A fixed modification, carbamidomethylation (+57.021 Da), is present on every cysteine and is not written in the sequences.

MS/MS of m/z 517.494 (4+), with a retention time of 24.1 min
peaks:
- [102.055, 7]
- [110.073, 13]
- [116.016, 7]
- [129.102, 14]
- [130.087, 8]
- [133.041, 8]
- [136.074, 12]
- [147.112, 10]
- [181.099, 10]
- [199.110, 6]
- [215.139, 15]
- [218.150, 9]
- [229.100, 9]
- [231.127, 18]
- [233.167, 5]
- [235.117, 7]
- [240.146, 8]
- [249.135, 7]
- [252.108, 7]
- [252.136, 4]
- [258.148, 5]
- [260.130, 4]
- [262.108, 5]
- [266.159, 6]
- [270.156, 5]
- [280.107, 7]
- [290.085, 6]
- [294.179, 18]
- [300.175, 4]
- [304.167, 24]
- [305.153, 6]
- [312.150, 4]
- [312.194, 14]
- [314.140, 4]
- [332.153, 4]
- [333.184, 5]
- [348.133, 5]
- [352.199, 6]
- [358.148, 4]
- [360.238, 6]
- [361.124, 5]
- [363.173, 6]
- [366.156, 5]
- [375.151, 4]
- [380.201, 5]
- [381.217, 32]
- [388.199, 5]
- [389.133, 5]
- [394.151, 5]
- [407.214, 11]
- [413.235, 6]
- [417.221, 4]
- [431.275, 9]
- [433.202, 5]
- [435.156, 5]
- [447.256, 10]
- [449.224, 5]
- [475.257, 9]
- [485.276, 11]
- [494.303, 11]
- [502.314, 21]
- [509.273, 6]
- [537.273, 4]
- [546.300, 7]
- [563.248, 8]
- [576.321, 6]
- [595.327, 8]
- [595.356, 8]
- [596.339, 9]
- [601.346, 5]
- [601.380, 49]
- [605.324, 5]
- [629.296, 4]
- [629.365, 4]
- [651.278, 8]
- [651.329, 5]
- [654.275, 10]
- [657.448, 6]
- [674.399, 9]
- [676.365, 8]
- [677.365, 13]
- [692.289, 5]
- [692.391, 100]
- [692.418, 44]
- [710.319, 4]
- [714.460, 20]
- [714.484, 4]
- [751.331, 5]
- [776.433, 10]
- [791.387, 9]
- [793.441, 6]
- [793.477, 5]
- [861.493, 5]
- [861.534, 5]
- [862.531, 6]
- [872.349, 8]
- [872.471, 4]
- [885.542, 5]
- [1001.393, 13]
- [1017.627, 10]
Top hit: KHNNCM[+15.9949]AECLTPTIYAK (firm)
Formula: C86H139N25O28S3; Calculated mass: 2065.9384 Da; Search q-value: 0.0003; Organism: Mus musculus; Measured neutral mass: 2065.947 Da; Order not shown by the fragments: K1-H2, N4-C5, M6-A7, C9-L10
Peak assignments:
mz,ion
147.112,y1
218.150,y2
381.217,y3
494.303,y4
595.356,y5
692.391,y6
793.441,y7
266.159,b2
380.201,b3
654.275,b5
872.349,b7
1001.393,b8
129.102,y1-H2O
130.087,y1-NH3
674.399,y6-H2O
776.433,y7-NH3
249.135,b2-NH3
363.173,b3-NH3
413.235,internal-LTPT
475.257,internal-PTIY
102.055,imm E
110.073,imm H
133.041,imm C(cam)
136.074,imm Y

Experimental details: The sample under study is from Mus musculus. Cardiac mitochondrial fractions; SDS-PAGE lanes cut into 7 sections, in-gel trypsin digestion; nano-LC (ChromeXP C18 chip, trap and elute, 40 min gradient) coupled to TripleTOF 5600+ via nano-ESI, duplicate injections. Sample details: run type: fraction series; material: cardiac mitochondria; extract: SDS-PAGE in-gel tryptic digest. Peptides were produced with trypsin as the protease. Instrument of acquisition: TripleTOF 5600.